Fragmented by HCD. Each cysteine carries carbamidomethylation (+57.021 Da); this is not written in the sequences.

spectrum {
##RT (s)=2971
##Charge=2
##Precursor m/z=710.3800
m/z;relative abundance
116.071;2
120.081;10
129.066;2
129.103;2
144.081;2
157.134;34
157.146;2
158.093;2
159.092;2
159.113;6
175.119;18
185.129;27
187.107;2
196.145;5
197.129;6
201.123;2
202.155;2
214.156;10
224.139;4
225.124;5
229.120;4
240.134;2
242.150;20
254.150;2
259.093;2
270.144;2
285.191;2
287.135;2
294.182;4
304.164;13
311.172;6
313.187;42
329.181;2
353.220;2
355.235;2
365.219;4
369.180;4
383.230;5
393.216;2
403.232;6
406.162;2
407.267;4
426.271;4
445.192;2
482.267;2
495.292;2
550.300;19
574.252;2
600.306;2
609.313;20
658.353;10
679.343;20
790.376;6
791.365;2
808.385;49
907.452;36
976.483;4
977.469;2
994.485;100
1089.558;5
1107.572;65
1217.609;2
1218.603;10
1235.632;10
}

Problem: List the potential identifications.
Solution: ALQLSVEEFVER
Match confidence: firm
Could also be: nothing close

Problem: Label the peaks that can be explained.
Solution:
120.08 → imm. F
157.13 → a2
158.09 → y1-NH3
159.11 → SV-CO internal
175.12 → y1
185.13 → b2
187.11 → SV internal
201.12 → LS internal
214.16 → LQ-CO internal
229.12 → VE internal
242.15 → LQ internal
259.09 → EE internal
285.19 → a3
287.14 → y2-NH3
304.16 → y2
311.17 → QLS-H2O internal
313.19 → b3
329.18 → QLS internal
355.24 → LQL internal
403.23 → y3
406.16 → EEF internal
426.27 → b4
445.19 → SVEE internal
495.29 → b5-H2O
550.30 → y4
609.31 → y10-H2O 2+
679.34 → y5
790.38 → y6-H2O
791.37 → y6-NH3
808.39 → y6
907.45 → y7
976.48 → y8-H2O
994.49 → y8
1089.56 → y9-H2O
1107.57 → y9
1217.61 → y10-H2O
1218.60 → y10-NH3
1235.63 → y10

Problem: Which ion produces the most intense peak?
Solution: That's y8 at m/z 994.485, in other words the last 8 residues (SVEEFVER), charge 1+.